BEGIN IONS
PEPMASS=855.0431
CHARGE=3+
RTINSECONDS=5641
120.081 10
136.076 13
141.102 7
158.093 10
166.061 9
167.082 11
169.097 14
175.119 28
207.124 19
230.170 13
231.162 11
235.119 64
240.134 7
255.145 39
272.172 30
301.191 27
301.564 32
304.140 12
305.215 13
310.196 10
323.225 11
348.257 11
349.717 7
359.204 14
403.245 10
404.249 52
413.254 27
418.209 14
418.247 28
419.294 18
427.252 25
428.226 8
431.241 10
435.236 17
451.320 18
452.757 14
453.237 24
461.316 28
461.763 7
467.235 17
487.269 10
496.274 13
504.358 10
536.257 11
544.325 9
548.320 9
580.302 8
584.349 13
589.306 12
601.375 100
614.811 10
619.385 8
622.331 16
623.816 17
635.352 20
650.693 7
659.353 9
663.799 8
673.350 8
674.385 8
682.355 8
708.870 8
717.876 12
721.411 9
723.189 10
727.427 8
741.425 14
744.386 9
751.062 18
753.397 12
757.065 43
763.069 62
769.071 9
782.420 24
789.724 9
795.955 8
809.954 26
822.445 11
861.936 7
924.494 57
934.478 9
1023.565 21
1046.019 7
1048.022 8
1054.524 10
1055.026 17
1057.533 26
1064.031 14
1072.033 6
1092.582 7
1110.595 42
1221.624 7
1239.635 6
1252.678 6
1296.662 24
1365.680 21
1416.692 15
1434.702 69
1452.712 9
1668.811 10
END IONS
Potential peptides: {"(tmtpro)-RAS(ph)PHS(ph)S(ph)GESVAAFSLYPR": "80%", "something else": "20%"}
Precursor neutral mass: 2562.107 Da
Annotation: 120.081: immonium F; 136.076: immonium Y; 158.093: y1-NH3; 175.119: y1; 231.162: b1 2+; 255.145: y2-NH3; 272.172: y2; 301.191: b3-H3PO4 2+; 305.215: cleaved tag; 349.717: b4-H3PO4 2+; 418.209: y3-NH3; 418.247: b5-H3PO4 2+; 435.236: y3; 461.316: b1; 467.235: b5 2+; 504.358: a2; 548.320: y4; 601.375: b3-H3PO4; 635.352: y5; 782.420: y6; 924.494: y8; 1023.565: y9; 1092.582: y10-H2O; 1110.595: y10; 1221.624: y11-H2O; 1239.635: y11; 1296.662: y12; 1365.680: y13-H3PO4

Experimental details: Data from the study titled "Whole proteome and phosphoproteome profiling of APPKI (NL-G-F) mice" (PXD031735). Sample: Mus musculus. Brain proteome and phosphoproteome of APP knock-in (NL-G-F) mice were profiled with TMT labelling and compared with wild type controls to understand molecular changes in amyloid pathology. Digestion of the proteins employed trypsin. Fragment spectra were generated by HCD and measured on Q Exactive HF.